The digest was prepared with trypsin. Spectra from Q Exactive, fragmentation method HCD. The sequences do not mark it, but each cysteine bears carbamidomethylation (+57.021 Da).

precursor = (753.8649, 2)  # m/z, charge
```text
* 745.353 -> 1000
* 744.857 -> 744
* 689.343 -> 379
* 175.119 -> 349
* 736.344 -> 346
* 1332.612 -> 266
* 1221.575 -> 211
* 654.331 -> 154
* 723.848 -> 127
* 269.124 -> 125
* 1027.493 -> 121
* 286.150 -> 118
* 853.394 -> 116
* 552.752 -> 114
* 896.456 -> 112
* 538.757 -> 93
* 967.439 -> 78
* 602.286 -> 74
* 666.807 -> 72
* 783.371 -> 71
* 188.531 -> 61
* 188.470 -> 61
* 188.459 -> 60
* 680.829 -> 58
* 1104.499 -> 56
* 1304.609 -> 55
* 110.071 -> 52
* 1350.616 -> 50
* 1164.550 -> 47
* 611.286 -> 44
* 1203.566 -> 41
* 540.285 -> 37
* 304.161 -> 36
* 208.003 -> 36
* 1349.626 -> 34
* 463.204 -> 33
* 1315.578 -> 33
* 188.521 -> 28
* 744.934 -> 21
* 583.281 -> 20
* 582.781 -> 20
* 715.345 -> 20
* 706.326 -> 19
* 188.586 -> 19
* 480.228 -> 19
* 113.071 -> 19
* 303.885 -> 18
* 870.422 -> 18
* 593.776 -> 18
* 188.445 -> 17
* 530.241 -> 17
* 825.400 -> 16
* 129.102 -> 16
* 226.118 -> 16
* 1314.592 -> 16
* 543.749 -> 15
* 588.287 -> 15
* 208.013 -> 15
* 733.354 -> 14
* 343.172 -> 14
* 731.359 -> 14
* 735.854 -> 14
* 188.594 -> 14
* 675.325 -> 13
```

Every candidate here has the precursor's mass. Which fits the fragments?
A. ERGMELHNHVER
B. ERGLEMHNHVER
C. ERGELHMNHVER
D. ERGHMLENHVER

D, sequence ERGHMLENHVER. Per candidate, the matched b and y ions number 19 for A, 19 for B, 19 for C and 23 for D.

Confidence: 0.99
Peak assignments: 110.071 = imm(H); 175.119 = y1; 269.124 = b2-NH3; 286.150 = b2; 304.161 = y2; 343.172 = b3; 463.204 = b4-NH3; 480.228 = b4; 540.285 = y4; 543.749 = b9-H2O²⁺; 552.752 = b9²⁺; 582.781 = y9²⁺; 583.281 = y9²⁺ iso1; 593.776 = b10-NH3²⁺; 602.286 = b10²⁺; 611.286 = y10²⁺; 654.331 = y5; 666.807 = b11²⁺; 680.829 = y11-NH3²⁺; 689.343 = y11²⁺; 744.857 = parent-H2O²⁺; 745.353 = parent-NH3²⁺; 783.371 = y6; 825.400 = a7; 853.394 = b7; 896.456 = y7; 967.439 = b8; 1027.493 = y8; 1104.499 = b9; 1164.550 = y9; 1203.566 = b10; 1221.575 = y10; 1304.609 = a11; 1314.592 = b11-H2O; 1315.578 = b11-NH3; 1332.612 = b11